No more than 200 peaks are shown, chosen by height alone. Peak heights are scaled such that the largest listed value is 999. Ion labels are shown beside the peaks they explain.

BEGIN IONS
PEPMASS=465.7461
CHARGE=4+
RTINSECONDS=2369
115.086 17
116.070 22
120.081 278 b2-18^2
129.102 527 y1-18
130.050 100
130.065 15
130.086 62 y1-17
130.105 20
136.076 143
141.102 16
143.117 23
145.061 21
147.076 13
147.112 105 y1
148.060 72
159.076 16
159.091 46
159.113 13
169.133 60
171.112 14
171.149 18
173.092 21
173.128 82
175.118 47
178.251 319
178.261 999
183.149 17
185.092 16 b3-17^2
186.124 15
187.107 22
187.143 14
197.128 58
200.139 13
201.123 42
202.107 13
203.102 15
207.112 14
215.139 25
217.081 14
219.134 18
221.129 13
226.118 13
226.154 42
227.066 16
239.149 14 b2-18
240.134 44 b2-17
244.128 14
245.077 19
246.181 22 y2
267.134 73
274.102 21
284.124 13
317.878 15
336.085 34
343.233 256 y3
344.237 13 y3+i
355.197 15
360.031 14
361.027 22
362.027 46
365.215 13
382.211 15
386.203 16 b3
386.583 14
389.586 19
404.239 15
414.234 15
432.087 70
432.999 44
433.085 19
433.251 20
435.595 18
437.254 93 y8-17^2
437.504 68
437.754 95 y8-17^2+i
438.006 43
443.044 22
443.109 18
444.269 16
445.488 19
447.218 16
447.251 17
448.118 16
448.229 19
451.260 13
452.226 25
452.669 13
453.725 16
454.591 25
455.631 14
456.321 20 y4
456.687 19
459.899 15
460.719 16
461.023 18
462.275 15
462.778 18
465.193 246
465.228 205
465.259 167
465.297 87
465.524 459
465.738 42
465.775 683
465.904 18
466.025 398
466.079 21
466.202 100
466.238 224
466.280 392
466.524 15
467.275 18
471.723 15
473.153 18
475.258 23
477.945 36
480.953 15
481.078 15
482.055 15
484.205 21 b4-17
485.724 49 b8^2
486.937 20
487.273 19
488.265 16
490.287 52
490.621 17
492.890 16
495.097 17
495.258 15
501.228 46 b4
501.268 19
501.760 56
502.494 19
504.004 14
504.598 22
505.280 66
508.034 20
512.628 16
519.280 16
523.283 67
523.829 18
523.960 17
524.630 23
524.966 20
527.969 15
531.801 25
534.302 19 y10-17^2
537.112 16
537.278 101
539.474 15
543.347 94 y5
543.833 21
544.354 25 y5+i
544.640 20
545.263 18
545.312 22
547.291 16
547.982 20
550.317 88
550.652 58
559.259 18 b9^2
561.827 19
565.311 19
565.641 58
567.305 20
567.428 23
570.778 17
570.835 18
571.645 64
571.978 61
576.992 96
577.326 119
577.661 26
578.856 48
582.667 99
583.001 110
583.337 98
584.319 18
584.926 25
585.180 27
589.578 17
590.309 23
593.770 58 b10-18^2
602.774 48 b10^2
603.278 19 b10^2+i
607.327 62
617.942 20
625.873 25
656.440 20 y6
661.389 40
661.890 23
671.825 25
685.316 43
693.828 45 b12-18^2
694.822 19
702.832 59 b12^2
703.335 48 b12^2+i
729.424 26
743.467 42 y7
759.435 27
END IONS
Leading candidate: KQEDM(ox)KGHFSISIPVK
ID confidence: confident
Chemical formula: C82H134N22O25S
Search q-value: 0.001
Protein: Alpha-2-macroglobulin (A2M, P01023)
Location: 516-531
Protein's organism: Homo sapiens
Measured neutral mass: 1858.955 Da
Residues whose order the peaks leave open: K1-E3, M5-H8

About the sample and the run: The sample was prepared from Homo sapiens. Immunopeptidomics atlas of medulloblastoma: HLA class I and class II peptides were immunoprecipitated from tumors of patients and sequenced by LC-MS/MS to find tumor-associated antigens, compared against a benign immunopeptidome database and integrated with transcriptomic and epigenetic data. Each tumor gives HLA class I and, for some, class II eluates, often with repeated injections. Sample details: material: brain tumor tissue; clinical group: medulloblastoma; extract: HLA class II immunoprecipitation (Tü39 and L243). The workflow contained no protease digestion step. These are HCD spectra acquired on Orbitrap Fusion Lumos.